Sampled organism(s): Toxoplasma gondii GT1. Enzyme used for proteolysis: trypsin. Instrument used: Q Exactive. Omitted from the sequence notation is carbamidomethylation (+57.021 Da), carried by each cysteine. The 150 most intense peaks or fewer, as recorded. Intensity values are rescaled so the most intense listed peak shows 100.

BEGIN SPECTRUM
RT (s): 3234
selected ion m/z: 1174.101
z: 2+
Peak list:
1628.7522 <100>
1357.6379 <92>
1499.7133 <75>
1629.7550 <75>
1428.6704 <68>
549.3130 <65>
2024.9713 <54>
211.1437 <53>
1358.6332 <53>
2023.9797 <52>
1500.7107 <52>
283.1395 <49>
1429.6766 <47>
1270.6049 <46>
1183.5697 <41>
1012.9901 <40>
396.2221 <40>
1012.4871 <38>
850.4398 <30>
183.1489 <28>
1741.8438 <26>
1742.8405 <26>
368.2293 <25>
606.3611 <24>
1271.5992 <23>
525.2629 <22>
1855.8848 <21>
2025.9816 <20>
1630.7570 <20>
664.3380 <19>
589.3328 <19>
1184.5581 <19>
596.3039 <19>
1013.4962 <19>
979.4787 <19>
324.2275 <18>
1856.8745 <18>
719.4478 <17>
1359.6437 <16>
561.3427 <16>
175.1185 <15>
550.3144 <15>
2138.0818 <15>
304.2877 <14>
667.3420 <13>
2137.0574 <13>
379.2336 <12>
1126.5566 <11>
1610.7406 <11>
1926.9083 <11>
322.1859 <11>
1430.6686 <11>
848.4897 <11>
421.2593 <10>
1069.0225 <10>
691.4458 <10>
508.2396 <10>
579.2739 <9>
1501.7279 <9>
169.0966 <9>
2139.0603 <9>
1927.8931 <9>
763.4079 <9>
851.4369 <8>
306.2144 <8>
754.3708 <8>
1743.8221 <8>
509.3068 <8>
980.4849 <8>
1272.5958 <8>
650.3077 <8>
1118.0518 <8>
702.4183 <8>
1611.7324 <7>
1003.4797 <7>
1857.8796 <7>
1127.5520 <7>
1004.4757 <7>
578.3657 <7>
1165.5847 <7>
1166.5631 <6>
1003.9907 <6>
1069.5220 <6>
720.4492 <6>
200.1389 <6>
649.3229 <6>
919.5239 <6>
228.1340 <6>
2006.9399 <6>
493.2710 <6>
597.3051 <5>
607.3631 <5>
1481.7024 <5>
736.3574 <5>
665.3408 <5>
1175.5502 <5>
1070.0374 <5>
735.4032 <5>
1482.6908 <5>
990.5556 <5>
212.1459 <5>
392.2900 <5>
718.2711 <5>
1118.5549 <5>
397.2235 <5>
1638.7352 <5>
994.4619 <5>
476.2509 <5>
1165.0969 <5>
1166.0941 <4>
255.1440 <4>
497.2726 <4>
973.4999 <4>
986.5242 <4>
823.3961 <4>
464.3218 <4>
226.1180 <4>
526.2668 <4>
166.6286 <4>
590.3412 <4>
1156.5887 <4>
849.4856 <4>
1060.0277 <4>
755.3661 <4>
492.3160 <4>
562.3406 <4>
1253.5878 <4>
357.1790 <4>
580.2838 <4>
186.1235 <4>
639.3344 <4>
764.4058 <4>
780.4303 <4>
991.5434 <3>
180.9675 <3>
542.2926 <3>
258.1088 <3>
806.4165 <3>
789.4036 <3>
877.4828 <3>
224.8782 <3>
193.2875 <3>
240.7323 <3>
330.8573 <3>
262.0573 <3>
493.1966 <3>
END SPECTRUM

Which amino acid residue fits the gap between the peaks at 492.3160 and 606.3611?
They sit 114.0451 apart, and that matches asparagine (N) (residue mass 114.0429).

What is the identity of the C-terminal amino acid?
Arginine, written R.

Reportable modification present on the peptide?
None.

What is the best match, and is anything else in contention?
LPLPANIEAASSGFESVDQVFR
Reliability: high

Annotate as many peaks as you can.
* 1628.75 = y15
* 1357.64 = y12
* 1499.71 = y14
* 1629.76 = y15 isotope
* 1428.67 = y13
* 549.31 = y4
* 2024.97 = y19 isotope
* 211.14 = b2
* 1358.63 = y12 isotope
* 2023.98 = y19
* 1500.71 = y14 isotope
* 283.14 = internal-PAN
* 1429.68 = y13 isotope
* 1270.60 = y11
* 1183.57 = y10
* 1012.99 = y19 2+ isotope
* 396.22 = internal-LPAN
* 1012.49 = y19 2+
* 850.44 = y7
* 183.15 = a2
* 1741.84 = y16
* 1742.84 = y16 isotope
* 606.36 = b6
* 1271.60 = y11 isotope
* 525.26 = internal-PANIE
* 1855.88 = y17
* 2025.98 = y19 2nd isotope
* 1630.76 = y15 2nd isotope
* 664.34 = y5
* 589.33 = b6-NH3
* 596.30 = internal-PANIEA
* 1013.50 = y19 2+ 2nd isotope
* 979.48 = y8
* 324.23 = b3
* 1856.87 = y17 isotope
* 719.45 = b7
* 1359.64 = y12 2nd isotope
* 175.12 = y1
* 550.31 = y4 isotope
* 2137.06 = y20
* 379.23 = internal-PLPA
* 1126.56 = y9
* 1610.74 = y15-H2O
* 322.19 = y2
* 1430.67 = y13 2nd isotope
* 848.49 = b8
* 421.26 = y3
* 1069.02 = y20 2+
* 691.45 = a7
* 169.10 = internal-PA
* 763.41 = y6
* 851.44 = y7 isotope
* 306.21 = b3-H2O
* 980.48 = y8 isotope
* 1272.60 = y11 2nd isotope
* 702.42 = b7-NH3
* 1611.73 = y15-H2O isotope
* 1003.48 = y19-H2O 2+
* 1857.88 = y17 2nd isotope
* 1127.55 = y9 isotope
* 578.37 = a6
* 1166.56 = y10-NH3
* 1069.52 = y20 2+ isotope
* 720.45 = b7 isotope
* 200.14 = internal-NI-CO
* 919.52 = b9
* 228.13 = internal-NI
* 2006.94 = y19-NH3
* 597.31 = internal-PANIEA isotope
* 607.36 = b6 isotope
* 1481.70 = y14-H2O
* 665.34 = y5 isotope
* 990.56 = b10
* 212.15 = b2 isotope
* 397.22 = internal-LPAN isotope
* 1165.10 = prec-H2O 2+
* 464.32 = a5
* 526.27 = internal-PANIE isotope
* 590.34 = b6-NH3 isotope
* 849.49 = b8 isotope
* 1060.03 = y20-H2O 2+
* 492.32 = b5
* 1253.59 = y11-NH3
* 357.18 = internal-NIE
* 764.41 = y6 isotope